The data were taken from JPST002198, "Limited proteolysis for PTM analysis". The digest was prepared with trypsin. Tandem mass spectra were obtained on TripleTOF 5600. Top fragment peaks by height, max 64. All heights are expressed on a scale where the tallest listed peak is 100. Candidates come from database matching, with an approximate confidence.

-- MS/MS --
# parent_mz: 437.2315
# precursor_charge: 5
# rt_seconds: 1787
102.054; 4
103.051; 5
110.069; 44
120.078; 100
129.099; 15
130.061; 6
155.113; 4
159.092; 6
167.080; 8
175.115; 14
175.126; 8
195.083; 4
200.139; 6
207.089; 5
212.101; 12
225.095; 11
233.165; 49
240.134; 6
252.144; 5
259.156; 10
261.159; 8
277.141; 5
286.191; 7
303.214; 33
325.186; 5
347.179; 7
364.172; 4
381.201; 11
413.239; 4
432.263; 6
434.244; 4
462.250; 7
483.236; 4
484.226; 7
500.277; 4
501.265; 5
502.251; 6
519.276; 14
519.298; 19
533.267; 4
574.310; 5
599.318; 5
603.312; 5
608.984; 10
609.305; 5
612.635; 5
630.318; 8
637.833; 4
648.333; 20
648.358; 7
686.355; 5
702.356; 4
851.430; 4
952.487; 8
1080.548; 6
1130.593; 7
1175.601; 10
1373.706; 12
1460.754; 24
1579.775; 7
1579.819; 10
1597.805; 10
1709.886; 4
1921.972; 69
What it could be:
#1 FLPNLHSHRFWVESEKR: 99%
Modified residues: none
Formula: C101H148N30O25
Calculated monoisotopic mass: 2181.1232 Da
Precursor error: -0.9 ppm
Share of listed intensity explained: 64%
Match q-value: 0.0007
Organism: Escherichia coli
Neutral mass: 2181.121 Da
Residues whose order the peaks leave open: F1-L2, N4-L5, H8-R9, F10-V12, K16-R17
Peaks accounted for: 102.054 (immonium E); 110.069 (immonium H); 120.078 (immonium F); 159.092 (immonium W); 233.165 (a2); 261.159 (b2); 286.191 (y2-NH3); 303.214 (y2); 325.186 (internal LPN); 381.201 (internal SHR); 432.263 (y3); 462.250 (internal PNLH); 519.298 (y4); 533.267 (y12+++); 608.984 (y14+++); 630.318 (y5-H2O); 648.333 (y5); 952.487 (y15-H2O++); 1080.548 (y8); 1373.706 (y10); 1460.754 (y11); 1579.775 (y12-H2O); 1597.805 (y12); 1921.972 (y15)